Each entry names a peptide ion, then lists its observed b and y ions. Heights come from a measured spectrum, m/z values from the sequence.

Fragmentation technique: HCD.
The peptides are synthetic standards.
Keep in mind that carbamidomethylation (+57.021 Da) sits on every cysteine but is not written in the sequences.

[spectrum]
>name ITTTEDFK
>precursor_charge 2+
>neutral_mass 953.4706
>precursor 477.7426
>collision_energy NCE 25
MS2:
841.394 / 5756 = y7
740.346 / 9999 = y6
661.304 / 153 = b6
639.298 / 1471 = y5
538.251 / 398 = y4
421.201 / 169 = y7++
409.208 / 294 = y3
370.677 / 249 = y6++
294.181 / 1983 = y2
215.139 / 3037 = b2
147.113 / 175 = y1

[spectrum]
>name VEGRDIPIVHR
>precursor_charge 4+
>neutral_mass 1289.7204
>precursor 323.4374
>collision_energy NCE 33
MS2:
670.352 / 565 = b6
621.383 / 2259 = y5
557.268 / 1005 = b5
524.330 / 4589 = y4
442.241 / 2590 = b4
411.246 / 9999 = y3
312.178 / 4545 = y2
311.195 / 530 = y5++
279.138 / 357 = b5++
175.119 / 8012 = y1
156.593 / 495 = y2++

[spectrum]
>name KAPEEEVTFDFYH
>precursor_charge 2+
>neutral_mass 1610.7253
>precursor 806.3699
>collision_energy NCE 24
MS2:
1483.638 / 90 = y12
1456.663 / 435 = b12
1412.600 / 606 = y11
1315.548 / 164 = y10
1293.600 / 484 = b11
1186.505 / 581 = y9
1146.531 / 641 = b10
1057.463 / 442 = y8
1031.504 / 219 = b9
928.420 / 609 = y7
884.436 / 277 = b8
829.352 / 1457 = y6
783.388 / 729 = b7
742.322 / 2159 = y12++
728.835 / 52 = b12++
728.304 / 568 = y5
706.804 / 9999 = y11++
684.320 / 311 = b6
647.304 / 41 = b11++
581.235 / 538 = y4
573.769 / 164 = b10++
555.277 / 170 = b5
466.208 / 1099 = y3
426.235 / 227 = b4
319.140 / 1268 = y2
297.192 / 41 = b3
200.139 / 942 = b2
156.077 / 4641 = y1

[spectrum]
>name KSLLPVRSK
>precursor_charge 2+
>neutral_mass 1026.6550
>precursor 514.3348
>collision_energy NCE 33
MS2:
899.567 / 5908 = y8
881.557 / 509 = b8
812.535 / 2983 = y7
794.525 / 80 = b7
699.451 / 2893 = y6
586.367 / 9999 = y5
489.314 / 248 = y4
450.287 / 942 = y8++
442.302 / 994 = b4
441.282 / 174 = b8++
406.771 / 62 = y7++
390.246 / 163 = y3
350.229 / 152 = y6++
329.218 / 568 = b3
293.687 / 329 = y5++
234.145 / 291 = y2
216.134 / 695 = b2
147.113 / 866 = y1

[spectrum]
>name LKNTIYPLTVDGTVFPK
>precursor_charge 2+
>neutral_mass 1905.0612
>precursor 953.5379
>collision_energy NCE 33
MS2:
1664.889 / 428 = y15
1550.846 / 555 = y14
1515.842 / 123 = b14
1449.799 / 1119 = y13
1336.715 / 6376 = y12
1173.651 / 9999 = y11
1143.677 / 115 = b10
1076.599 / 907 = y10
963.515 / 1257 = y9
943.561 / 152 = b8
896.996 / 166 = y16++
862.467 / 864 = y8
830.477 / 146 = b7
763.398 / 1470 = y7
733.424 / 1913 = b6
668.861 / 331 = y12++
648.372 / 4126 = y6
591.350 / 534 = y5
587.329 / 353 = y11++
570.361 / 2063 = b5
490.302 / 720 = y4
457.277 / 2038 = b4
391.234 / 2651 = y3
356.229 / 1877 = b3
244.166 / 5795 = y2
242.186 / 2403 = b2
147.113 / 843 = y1

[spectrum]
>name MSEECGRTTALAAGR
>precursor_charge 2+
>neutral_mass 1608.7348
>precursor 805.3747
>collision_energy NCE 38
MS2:
1435.630 / 3137 = b14
1378.609 / 2103 = b13
1307.572 / 3403 = b12
1236.535 / 3020 = b11
1123.451 / 4956 = b10
850.318 / 2600 = b7
760.431 / 9999 = y8
739.854 / 981 = y14++
696.338 / 2120 = y13++
659.383 / 5244 = y7
631.817 / 8896 = y12++
567.296 / 9589 = y11++
562.229 / 1731 = b10++
558.336 / 5195 = y6
487.299 / 6254 = y5
477.165 / 1772 = b4
374.215 / 6894 = y4
348.122 / 2575 = b3
303.178 / 3486 = y3
232.140 / 3667 = y2
219.080 / 4111 = b2
175.119 / 9784 = y1

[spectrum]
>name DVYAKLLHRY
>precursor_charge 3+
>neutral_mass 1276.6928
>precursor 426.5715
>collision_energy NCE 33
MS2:
900.541 / 1326 = y7
829.504 / 2986 = y6
701.409 / 9999 = y5
690.382 / 129 = b6
588.325 / 9794 = y4
581.840 / 192 = y9++
532.306 / 7612 = y8++
475.241 / 7045 = y3
450.774 / 7616 = y7++
449.203 / 204 = b4
415.256 / 5869 = y6++
378.166 / 352 = b3
351.208 / 630 = y5++
338.182 / 1966 = y2
294.666 / 280 = y4++
238.124 / 496 = y3++
215.103 / 1938 = b2
182.081 / 342 = y1

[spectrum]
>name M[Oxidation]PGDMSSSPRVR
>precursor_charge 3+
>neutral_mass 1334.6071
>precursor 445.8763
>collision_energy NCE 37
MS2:
1091.526 / 358 = y10
788.437 / 1255 = y7
701.405 / 835 = y6
614.373 / 550 = y5
594.793 / 4006 = y11++
546.267 / 8095 = y10++
527.341 / 1256 = y4
517.756 / 3442 = y9++
460.243 / 9999 = y8++
417.144 / 244 = b4
394.722 / 7831 = y7++
351.206 / 2146 = y6++
307.690 / 1428 = y5++
274.187 / 1115 = y2
264.174 / 1240 = y4++
245.095 / 721 = b2
175.119 / 6904 = y1

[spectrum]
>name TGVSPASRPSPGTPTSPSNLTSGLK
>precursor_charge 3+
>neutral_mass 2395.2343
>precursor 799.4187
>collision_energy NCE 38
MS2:
1456.764 / 299 = y15
1201.642 / 3425 = y12
1195.607 / 2126 = b13
1119.590 / 698 = y23++
1104.589 / 1985 = y11
1094.559 / 948 = b12
1070.056 / 2127 = y22++
1037.537 / 290 = b11
1026.540 / 4138 = y21++
1003.542 / 4350 = y10
978.013 / 478 = y20++
942.495 / 485 = y19++
940.485 / 1227 = b10
916.510 / 8315 = y9
819.457 / 2632 = y8
756.400 / 906 = b8
732.425 / 1880 = y7
697.357 / 860 = b15++
618.382 / 2367 = y6
601.325 / 969 = y12++
600.299 / 688 = b7
519.272 / 185 = b11++
513.267 / 1031 = b6
505.298 / 6386 = y5
502.275 / 518 = y10++
458.759 / 2340 = y9++
442.230 / 284 = b5
404.250 / 6371 = y4
345.177 / 3625 = b4
317.218 / 3432 = y3
260.197 / 1677 = y2
258.145 / 6220 = b3
159.113 / 790 = y3++
159.076 / 9999 = b2
147.113 / 3999 = y1

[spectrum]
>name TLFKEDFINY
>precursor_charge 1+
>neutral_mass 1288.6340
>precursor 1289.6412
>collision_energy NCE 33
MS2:
994.524 / 2907 = b8
928.441 / 2109 = y7
881.440 / 6196 = b7
734.372 / 9999 = b6
619.345 / 6694 = b5
490.302 / 1616 = b4
362.207 / 3340 = b3
296.124 / 1103 = y2
215.139 / 8817 = b2

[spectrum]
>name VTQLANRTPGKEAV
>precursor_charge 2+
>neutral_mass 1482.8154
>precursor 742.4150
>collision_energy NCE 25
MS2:
1283.707 / 309 = y12
1166.664 / 1006 = b11
1155.648 / 1077 = y11
1042.564 / 1932 = y10
1038.569 / 833 = b10
971.527 / 1455 = y9
884.495 / 4682 = b8
857.484 / 574 = y8
783.447 / 1084 = b7
701.383 / 732 = y7
692.881 / 3850 = y13++
683.875 / 9750 = b13++
648.357 / 9999 = b12++
642.357 / 2878 = y12++
627.346 / 248 = b6
600.335 / 3938 = y6
583.836 / 2568 = b11++
578.328 / 374 = y11++
521.786 / 147 = y10++
519.788 / 144 = b10++
513.303 / 705 = b5
503.282 / 317 = y5
446.261 / 440 = y4
442.266 / 1196 = b4
329.182 / 1637 = b3
318.166 / 366 = y3
201.123 / 616 = b2
189.123 / 150 = y2
118.086 / 156 = y1